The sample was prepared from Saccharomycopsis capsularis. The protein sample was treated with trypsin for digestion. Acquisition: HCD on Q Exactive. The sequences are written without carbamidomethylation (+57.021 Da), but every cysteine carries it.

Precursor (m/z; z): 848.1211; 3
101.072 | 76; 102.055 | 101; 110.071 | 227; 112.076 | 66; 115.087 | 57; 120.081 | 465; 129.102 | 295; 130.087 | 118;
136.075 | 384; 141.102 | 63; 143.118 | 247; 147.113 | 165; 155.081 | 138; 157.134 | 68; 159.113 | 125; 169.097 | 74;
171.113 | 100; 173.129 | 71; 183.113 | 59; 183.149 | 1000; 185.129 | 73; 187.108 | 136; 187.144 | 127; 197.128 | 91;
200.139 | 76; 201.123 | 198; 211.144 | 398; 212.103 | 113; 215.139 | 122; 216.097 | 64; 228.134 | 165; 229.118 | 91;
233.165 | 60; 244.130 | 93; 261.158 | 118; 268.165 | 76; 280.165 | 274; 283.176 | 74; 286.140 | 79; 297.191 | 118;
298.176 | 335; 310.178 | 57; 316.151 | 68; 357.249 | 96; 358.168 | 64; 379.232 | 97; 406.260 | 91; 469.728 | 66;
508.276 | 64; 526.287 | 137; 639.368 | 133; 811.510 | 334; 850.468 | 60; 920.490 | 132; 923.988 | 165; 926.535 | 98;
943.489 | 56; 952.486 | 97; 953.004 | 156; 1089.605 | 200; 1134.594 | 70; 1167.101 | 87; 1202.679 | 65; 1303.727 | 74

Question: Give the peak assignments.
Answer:
y1 +K: 147.113
y3 +PL: 357.249
y7: 811.510
y7²⁺: 406.260
y8 +D: 926.535
y9 +Y: 1089.605
y10 +I: 1202.679
y11 +T: 1303.727
y16²⁺: 923.988
y17²⁺ +G: 952.486
b2 +PL: 211.144
b3 +S: 298.176
b5 +VE: 526.287
b6 +L: 639.368
b9 +GPG: 850.468
y1-H2O: 129.102
y1-NH3: 130.087
y17-H2O²⁺: 943.489
b3-H2O: 280.165
b4-H2O: 379.232
b5-H2O: 508.276
a2: 183.149
int(LG-CO): 143.118
int(GP): 155.081
int(SV-CO): 159.113
int(SV-H2O): 169.097
int(LG): 171.113
int(LS-CO): 173.129
int(LS-H2O): 183.113
int(SV): 187.108
int(TI-CO): 187.144
int(TI-H2O): 197.128
int(LS): 201.123
int(GPG): 212.103
int(TI): 215.139
int(VE): 229.118
int(LGP): 268.165
int(DGI): 286.140
int(SVE): 316.151
immonium Q: 101.072
immonium E: 102.055
immonium Y: 136.075

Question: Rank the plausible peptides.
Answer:
* PLSVELGPGLM[+15.9949]ETIYDGIQRPLK (prob. 0.98)

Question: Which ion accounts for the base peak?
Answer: That peak, m/z 183.149, is a2: the first 2 residues (PL), charge 1+, minus CO.